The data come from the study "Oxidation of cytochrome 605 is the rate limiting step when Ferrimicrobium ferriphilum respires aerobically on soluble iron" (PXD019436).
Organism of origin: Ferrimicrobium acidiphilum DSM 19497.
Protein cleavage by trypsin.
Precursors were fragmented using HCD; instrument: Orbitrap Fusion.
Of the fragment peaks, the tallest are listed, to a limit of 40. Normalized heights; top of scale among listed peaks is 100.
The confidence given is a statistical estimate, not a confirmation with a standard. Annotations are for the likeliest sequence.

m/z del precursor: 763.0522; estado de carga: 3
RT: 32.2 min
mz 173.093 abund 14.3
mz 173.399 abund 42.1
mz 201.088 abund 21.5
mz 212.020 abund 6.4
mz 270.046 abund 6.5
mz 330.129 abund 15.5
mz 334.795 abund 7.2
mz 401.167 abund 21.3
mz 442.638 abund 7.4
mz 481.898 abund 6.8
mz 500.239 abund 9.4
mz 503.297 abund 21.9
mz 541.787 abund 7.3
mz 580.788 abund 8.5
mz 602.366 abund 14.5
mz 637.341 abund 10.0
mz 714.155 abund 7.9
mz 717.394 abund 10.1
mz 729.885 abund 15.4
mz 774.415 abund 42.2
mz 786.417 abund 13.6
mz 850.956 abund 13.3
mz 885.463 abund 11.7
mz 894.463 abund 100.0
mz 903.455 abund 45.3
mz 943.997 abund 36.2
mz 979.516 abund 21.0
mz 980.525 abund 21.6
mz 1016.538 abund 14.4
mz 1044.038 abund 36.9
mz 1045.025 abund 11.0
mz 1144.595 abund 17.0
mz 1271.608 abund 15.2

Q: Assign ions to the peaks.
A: 503.297 [y5], 602.366 [y6 +V], 717.394 [y7 +D], 774.415 [y8 +G], 903.455 [y9 +E], 1016.538 [y10 +L], 1144.595 [y11 +Q], 729.885 [y14^2+ +ADK], 786.417 [y15^2+ +L], 850.956 [y16^2+ +Q[Deamidated]], 894.463 [y17^2+ +S], 943.997 [y18^2+ +V], 979.516 [y19^2+ +A], 1044.038 [y20^2+ +E], 201.088 [b2 +AQ[Deamidated]], 330.129 [b3 +E], 401.167 [b4 +A], 500.239 [b5 +V], 1271.608 [b12], 885.463 [y17-H2O^2+], 173.093 [a2]

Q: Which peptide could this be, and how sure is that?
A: AQ[Deamidated]EAVSQ[Deamidated]LADKQLEGDVATGVR
ID confidence: fairly confident, 95%

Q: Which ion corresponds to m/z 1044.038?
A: mz=1044.038; ion=y20^2+; description=the last 20 residues (EAVSQLADKQLEGDVATGVR), charge 2+